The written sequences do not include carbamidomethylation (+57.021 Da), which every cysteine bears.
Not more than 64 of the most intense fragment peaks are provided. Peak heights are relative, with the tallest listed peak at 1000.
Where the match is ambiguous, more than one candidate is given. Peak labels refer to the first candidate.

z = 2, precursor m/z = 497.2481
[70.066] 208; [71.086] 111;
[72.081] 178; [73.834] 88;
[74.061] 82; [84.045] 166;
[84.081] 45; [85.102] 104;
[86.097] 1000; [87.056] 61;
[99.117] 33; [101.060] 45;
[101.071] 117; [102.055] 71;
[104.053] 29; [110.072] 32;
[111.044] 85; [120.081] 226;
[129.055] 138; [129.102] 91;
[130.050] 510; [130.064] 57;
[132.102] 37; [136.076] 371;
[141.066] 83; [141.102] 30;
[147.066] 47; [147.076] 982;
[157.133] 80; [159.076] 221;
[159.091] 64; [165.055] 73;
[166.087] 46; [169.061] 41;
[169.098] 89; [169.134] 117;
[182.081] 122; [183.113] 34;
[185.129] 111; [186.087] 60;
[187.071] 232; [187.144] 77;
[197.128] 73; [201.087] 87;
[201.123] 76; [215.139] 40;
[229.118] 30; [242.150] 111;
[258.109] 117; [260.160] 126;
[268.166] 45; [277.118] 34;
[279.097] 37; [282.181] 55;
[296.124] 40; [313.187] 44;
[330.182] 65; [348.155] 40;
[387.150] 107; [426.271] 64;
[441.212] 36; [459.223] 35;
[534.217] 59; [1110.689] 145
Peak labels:
* 147.076 = y1 +Q
* 260.160 = y2 +I
* 187.071 = b2 +DA
* 258.109 = b3 +A
* 387.150 = b4 +E
* 534.217 = b5 +F
* 130.050 = y1-NH3
* 242.150 = y2-H2O
* 169.061 = b2-H2O
* 159.076 = a2
* 183.113 = VT-H2O internal
* 187.144 = TI-CO internal
* 197.128 = TI-H2O internal
* 201.087 = AE internal
* 201.123 = VT internal
* 215.139 = TI internal
* 277.118 = EF internal
* 348.155 = AEF internal
* 72.081 = Imm-V
* 74.061 = Imm-T
* 84.045 = Imm-E-H2O
* 86.097 = Imm-L/I
* 101.071 = Imm-Q
* 102.055 = Imm-E
* 120.081 = Imm-F
ID: DAAEFVTIQ
Chance of being right: 99%
Modified residues: none
Elemental formula: C44H68N10O16
Monoisotopic mass: 992.4815 Da
Precursor error: +0.2 ppm
Intensity explained: 61%
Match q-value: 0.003
Protein match: Vitellogenin (NEMVEDRAFT_v1g205229, A7S177)
Location: 1115-1123
Measured neutral mass: 992.482 Da
Termini: one end was not made by the enzyme

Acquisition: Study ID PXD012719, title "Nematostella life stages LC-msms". The sample analysed here came from Nematostella vectensis. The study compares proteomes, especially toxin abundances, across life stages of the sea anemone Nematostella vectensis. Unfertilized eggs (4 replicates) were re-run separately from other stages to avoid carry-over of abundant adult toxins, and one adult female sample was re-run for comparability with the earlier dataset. Enzyme used for proteolysis: trypsin. Recorded on Q Exactive. Fragments with a clear isotope pattern were recalculated as singly charged ions.